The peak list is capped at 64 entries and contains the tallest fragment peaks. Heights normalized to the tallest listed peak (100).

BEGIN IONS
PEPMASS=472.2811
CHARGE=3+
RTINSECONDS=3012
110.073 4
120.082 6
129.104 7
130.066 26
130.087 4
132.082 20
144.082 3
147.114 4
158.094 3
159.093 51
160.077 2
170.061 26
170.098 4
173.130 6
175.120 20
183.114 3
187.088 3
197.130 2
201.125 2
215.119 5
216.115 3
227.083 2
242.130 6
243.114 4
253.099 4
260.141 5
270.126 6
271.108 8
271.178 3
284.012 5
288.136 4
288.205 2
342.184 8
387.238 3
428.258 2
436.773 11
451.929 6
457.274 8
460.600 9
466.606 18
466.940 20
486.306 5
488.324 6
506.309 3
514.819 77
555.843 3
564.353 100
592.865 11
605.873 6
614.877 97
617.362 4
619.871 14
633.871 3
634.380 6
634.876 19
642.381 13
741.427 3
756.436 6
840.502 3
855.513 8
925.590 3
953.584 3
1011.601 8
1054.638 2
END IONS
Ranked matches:
#1 WTVGVVRESIIR 0.99
Modified residues: none; Molecular formula: C64H107N19O17; Residues whose order the peaks leave open: S9-I10
Fragment assignments: {"158.094": "y1-NH3", "159.093": "imm. W", "173.130": "internal TV-CO", "175.120": "y1", "183.114": "internal TV-H2O", "201.125": "internal TV", "260.141": "a2", "270.126": "b2-H2O", "271.178": "y2-NH3", "288.136": "b2", "288.205": "y2", "387.238": "y6 2+", "428.258": "y7-NH3 2+", "436.773": "y7 2+", "466.606": "precursor-NH3 3+", "466.940": "precursor-NH3 3+ isotope", "486.306": "y8 2+", "488.324": "y4", "506.309": "y9-NH3 2+", "514.819": "y9 2+", "555.843": "y10-NH3 2+", "564.353": "y10 2+", "605.873": "y11-H2O 2+", "614.877": "y11 2+", "617.362": "y5", "756.436": "y6-NH3", "855.513": "y7-NH3", "1011.601": "y9-NH3"}

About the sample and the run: Sample origin: Homo sapiens. The sample was digested using trypsin. These are HCD spectra.